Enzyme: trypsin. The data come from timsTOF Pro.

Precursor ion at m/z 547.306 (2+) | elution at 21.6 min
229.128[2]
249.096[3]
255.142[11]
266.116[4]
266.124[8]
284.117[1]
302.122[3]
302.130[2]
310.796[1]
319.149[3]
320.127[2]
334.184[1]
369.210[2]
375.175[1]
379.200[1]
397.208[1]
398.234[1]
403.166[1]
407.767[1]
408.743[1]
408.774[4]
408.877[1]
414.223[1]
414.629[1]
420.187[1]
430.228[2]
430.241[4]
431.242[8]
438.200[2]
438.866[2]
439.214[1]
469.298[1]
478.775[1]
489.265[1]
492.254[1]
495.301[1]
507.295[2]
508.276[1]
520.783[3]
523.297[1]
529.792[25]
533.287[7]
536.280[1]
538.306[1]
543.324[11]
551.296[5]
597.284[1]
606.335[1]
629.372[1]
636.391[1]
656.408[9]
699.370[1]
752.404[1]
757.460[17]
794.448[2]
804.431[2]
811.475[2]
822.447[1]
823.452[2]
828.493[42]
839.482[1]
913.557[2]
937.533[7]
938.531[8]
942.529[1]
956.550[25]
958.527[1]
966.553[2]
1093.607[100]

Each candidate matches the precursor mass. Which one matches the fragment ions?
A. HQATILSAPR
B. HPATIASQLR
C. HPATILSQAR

A

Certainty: secure
Ion assignments: 1093.607 prec; 828.493 y8; 956.550 y9; 757.460 y7; 255.142 y2-NH3; 543.324 y5; 656.408 y6; 266.124 b2; 533.287 b5-H2O; 551.296 b5; 430.241 y4; 249.096 b2-NH3; 319.149 b3-H2O; 804.431 b8-H2O; 369.210 internal LSAP; 794.448 a8; 538.306 prec-H2O++; 478.775 y9++; 822.447 b8; 523.297 a5